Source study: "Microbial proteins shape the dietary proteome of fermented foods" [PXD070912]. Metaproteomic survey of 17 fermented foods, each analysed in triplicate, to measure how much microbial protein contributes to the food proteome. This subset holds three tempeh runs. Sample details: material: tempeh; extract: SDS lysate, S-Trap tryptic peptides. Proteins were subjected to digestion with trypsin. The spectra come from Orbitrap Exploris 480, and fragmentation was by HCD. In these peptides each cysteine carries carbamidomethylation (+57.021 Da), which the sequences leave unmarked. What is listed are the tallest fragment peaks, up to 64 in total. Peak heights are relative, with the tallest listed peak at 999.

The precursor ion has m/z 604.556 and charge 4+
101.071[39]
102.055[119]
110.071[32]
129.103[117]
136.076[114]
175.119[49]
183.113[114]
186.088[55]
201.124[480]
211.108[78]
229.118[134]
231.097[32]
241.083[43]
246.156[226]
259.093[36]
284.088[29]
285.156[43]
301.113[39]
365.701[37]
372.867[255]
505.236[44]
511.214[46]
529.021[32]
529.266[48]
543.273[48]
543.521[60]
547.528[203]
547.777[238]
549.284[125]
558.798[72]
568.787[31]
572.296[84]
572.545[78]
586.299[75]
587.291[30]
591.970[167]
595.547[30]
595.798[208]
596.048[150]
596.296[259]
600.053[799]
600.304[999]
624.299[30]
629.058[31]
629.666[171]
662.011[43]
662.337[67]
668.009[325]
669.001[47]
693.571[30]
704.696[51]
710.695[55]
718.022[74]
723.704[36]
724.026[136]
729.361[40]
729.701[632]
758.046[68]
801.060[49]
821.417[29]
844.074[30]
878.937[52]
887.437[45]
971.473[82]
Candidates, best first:
* EVGQDIQSKAQDTREAAARDAR: 99%
Explained intensity: 71%; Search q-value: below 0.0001; Residues whose order the peaks leave open: S8-D12, T13-E15, A16-D20
Annotated peaks: y1 (175.119); y2 (246.156); y7^2+ (365.701); y10^2+ (558.798); y10^3+ (372.867); y15^3+ (549.284); y16^3+ (591.970); y17^3+ (629.666); y18^3+ (668.009); y19^3+ (710.695); y20^3+ (729.701); y20^4+ (547.528); y21^4+ (572.296); b2 (229.118); b20^3+ (724.026); b2-18 (211.108); b5-18 (511.214); b6-18 (624.299); a1 (102.055); a2 (201.124); p-18^4+ (600.053); p-17^4+ (600.304); int(GQ) (186.088); int(VGQ) (285.156); int(GQD) (301.113); Q immonium (101.071); y20^4+ isotope (547.777); y21^4+ isotope (572.545)